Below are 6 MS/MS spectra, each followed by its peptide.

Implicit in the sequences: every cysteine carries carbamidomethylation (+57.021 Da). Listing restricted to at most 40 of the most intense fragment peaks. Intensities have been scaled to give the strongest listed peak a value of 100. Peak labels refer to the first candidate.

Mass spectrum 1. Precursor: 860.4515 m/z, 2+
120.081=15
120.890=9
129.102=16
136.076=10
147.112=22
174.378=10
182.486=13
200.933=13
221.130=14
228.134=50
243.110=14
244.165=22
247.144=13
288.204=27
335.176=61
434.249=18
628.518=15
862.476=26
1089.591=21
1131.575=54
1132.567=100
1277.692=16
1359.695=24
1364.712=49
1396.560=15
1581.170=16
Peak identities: 129.10 y1-H2O, 147.11 y1, 228.13 b2, 335.18 y3, 434.25 y4, 862.48 y8, 1089.59 y10, 1277.69 y12, 1364.71 y13
Best hit: INQSSTNLSDLLVGMK (99%)

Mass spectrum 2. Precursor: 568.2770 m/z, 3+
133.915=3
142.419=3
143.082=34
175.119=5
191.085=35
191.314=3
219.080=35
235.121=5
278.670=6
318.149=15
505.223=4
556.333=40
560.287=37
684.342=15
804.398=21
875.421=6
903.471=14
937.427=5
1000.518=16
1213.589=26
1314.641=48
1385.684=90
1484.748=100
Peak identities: 143.08 internal AA, 175.12 y1, 191.09 a2, 219.08 b2, 278.67 y4 2+, 318.15 b3, 556.33 y4, 684.34 y13-H2O 2+, 1213.59 y11, 1314.64 y12, 1385.68 y13, 1484.75 y14
Best hit: SMVATGAAVEDDPQRR (90%)

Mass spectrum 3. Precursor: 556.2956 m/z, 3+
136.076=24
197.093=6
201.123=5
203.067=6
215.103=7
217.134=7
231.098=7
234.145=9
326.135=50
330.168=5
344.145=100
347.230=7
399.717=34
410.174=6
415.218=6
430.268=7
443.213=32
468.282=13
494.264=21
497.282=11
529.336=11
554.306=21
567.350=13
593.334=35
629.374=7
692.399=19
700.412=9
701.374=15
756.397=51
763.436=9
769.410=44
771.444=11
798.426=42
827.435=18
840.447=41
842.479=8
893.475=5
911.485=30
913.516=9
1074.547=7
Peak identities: 136.08 immonium Y, 201.12 internal LS, 203.07 internal SD, 234.15 y2, 347.23 y3, 410.17 internal YVM[Oxidation], 415.22 internal IVSD, 430.27 y4-CH4SO, 468.28 b4, 494.26 y4, 529.34 y5-CH4SO, 567.35 b5, 593.33 y5, 692.40 y6-CH4SO, 756.40 y6, 763.44 y7-CH4SO, 769.41 b7, 827.44 y7, 840.45 b8, 893.48 b9-H2O, 911.49 b9, 1074.55 b10
Best hit: KPEIVSDAAYVM[Oxidation]LSK (99%)

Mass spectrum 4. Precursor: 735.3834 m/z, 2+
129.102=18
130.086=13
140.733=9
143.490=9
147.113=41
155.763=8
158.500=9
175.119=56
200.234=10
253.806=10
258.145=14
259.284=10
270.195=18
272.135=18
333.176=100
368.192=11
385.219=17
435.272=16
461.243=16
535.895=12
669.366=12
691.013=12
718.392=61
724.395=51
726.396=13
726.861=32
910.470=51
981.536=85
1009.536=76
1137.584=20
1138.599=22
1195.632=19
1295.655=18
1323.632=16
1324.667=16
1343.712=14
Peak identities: 129.10 y1-H2O, 130.09 y1-NH3, 147.11 y1, 258.15 y2-H2O, 270.20 b2, 333.18 y3, 461.24 y4, 724.40 b6, 726.86 precursor-NH3 2+, 910.47 b8, 981.54 a9, 1009.54 b9, 1137.58 b10, 1295.66 y12-H2O, 1323.63 b12
Best hit: RIPLEDEGVQGEK (99%)

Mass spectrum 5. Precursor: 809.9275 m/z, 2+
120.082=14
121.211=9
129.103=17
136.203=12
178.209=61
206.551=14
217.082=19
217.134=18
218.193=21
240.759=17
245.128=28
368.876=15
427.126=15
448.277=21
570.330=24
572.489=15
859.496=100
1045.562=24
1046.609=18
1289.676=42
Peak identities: 120.08 immonium F, 129.10 y1-H2O, 217.08 b2, 859.50 y8, 1045.56 y9, 1289.68 y11
Best hit: TDLPFWPALTSDKK (90%)

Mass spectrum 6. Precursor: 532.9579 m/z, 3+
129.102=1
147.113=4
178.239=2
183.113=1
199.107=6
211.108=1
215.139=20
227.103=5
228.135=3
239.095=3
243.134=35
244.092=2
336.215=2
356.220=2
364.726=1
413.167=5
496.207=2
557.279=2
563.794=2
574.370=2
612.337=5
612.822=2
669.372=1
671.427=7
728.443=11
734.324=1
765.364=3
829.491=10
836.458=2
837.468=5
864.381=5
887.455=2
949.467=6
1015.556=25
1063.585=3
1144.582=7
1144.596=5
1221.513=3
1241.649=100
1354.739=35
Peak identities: 129.10 y1-H2O, 147.11 y1, 199.11 internal PE-CO, 215.14 a2, 227.10 internal PE, 243.13 b2, 336.22 y6 2+, 356.22 b3, 364.73 y7 2+, 413.17 internal PEGE, 563.79 y11-H2O 2+, 574.37 y5, 612.82 y12-NH3 2+, 671.43 y6, 728.44 y7, 829.49 y8, 1015.56 y10, 1144.60 y11, 1241.65 y12, 1354.74 y13
Best hit: LELPEGETGPSAIRK (99%)

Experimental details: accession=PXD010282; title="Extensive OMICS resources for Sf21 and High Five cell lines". The study covers Spodoptera frugiperda and Trichoplusia ni. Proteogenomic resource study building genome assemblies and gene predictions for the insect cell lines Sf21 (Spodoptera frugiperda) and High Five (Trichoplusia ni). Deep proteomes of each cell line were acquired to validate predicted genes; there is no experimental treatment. Digest: trypsin. Multiply charged fragments may be listed at their singly charged m/z, since the data were charge-deconvoluted.